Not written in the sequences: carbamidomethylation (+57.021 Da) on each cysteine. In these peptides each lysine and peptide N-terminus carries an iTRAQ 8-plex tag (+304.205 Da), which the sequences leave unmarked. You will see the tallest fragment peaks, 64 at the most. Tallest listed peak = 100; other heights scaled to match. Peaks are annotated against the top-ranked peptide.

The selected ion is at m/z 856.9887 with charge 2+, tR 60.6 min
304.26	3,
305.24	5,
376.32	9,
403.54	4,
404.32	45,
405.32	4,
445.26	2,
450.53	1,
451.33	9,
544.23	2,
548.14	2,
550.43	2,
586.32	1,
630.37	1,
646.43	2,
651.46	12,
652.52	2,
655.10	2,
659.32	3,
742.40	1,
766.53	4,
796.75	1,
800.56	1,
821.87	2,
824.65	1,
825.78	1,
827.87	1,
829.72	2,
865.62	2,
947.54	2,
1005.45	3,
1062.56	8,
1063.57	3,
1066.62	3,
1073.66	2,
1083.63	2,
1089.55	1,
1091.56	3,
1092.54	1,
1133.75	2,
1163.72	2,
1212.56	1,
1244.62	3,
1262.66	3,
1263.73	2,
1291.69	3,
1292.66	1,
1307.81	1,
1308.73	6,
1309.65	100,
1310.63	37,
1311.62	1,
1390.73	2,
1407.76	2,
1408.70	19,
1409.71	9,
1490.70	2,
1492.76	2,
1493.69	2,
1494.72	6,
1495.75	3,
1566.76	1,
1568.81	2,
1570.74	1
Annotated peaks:
| m/z | ion |
|---|---|
| 451.33 | y1 |
| 550.43 | y2 |
| 651.46 | y3 |
| 766.53 | y4 |
| 1083.63 | y6 |
| 1309.65 | y8 |
| 404.32 | b1 |
| 947.54 | b5 |
| 1062.56 | b6 |
| 1262.66 | b8 |
| 1066.62 | y6-17 |
| 1291.69 | y8-18 |
| 1244.62 | b8-18 |
| 376.32 | a1 |
| 405.32 | b1 iso1 |
| 652.52 | y3 iso1 |
| 1063.57 | b6 iso1 |
| 1263.73 | b8 iso1 |
| 1310.63 | y8 iso1 |
Proposed sequence: VPEW[Dioxidation]VDTVK, 90%
Mods: dioxidation on W4
Elemental formula: C64[13C]14H125N17[15N]2O23
Calculated mass: 1711.9606 Da
Precursor mass error: +1.3 ppm
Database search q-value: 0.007
Neutral mass: 1711.963 Da
Order not shown by the fragments: P2-E3, W4-V5

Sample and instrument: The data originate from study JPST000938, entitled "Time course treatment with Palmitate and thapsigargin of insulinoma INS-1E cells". Sample from Rattus rattus. Conditions of this sample: material: INS-1E insulinoma cells; strain: INS-1E. Digest: trypsin. Precursors were fragmented using CID; instrument: LTQ Orbitrap Velos. The fragment scans are low resolution (about ±0.5 m/z).